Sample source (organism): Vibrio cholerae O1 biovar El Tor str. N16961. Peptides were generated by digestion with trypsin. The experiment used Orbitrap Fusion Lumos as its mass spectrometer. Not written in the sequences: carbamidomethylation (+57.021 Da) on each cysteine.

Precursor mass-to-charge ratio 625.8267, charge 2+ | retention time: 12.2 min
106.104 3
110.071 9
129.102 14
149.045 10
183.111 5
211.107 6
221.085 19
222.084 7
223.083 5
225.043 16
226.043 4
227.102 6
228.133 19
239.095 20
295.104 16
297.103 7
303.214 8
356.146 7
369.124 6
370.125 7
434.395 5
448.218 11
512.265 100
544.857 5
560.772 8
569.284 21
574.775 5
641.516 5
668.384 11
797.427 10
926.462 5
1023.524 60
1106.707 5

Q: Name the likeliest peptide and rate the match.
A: INPEEHIDRK
Confidence in the match: 99%

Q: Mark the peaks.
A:
y8²⁺: 512.27
y8: 1023.52
y9²⁺: 569.28
b2: 228.13
y1-H2O: 129.10
y5: 668.38
y6: 797.43
immonium H: 110.07
y2: 303.21
y9-NH3²⁺: 560.77
internal-PEE: 356.15
b2-NH3: 211.11
internal-PE: 227.10
y7: 926.46